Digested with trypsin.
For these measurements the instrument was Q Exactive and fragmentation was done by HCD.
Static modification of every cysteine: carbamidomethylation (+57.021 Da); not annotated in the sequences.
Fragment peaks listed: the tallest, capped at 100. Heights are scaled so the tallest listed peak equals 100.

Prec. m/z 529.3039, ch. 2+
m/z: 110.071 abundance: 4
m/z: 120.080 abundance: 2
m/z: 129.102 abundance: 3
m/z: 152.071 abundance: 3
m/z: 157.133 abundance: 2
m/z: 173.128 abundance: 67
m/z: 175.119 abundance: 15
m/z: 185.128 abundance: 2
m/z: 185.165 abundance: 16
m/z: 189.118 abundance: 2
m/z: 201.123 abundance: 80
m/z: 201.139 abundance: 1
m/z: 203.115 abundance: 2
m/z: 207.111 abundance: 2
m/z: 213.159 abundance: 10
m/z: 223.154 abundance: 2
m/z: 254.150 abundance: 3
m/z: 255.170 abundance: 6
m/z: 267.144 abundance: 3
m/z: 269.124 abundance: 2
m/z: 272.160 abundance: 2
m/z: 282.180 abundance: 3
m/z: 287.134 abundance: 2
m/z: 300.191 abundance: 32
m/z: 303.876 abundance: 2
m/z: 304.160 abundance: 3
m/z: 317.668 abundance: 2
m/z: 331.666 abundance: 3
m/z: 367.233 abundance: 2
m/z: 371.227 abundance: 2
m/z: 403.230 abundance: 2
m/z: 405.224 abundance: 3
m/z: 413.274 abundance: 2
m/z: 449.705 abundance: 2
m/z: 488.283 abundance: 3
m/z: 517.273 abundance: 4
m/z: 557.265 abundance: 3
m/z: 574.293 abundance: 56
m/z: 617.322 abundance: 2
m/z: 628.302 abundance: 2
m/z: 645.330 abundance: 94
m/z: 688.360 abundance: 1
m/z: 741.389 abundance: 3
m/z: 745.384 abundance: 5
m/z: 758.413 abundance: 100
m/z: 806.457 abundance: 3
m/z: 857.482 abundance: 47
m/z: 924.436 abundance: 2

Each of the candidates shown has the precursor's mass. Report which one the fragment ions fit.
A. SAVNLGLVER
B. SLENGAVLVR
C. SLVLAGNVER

Result: C, SLVLAGNVER. Match counts for b and y ions: 3 for A, 3 for B and 11 for C.

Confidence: 99%
Fragment annotation:
- internal LA-28, 157.13
- a2, 173.13
- y1, 175.12
- internal LA, 185.13
- internal LV-28, 185.17
- b2, 201.12
- internal LV, 213.16
- b3-18, 282.18
- y2-17, 287.13
- b3, 300.19
- y2, 304.16
- y3, 403.23
- b4, 413.27
- y4, 517.27
- y5-17, 557.27
- y5, 574.29
- y6-17, 628.30
- y6, 645.33
- y7-17, 741.39
- y7, 758.41
- y8, 857.48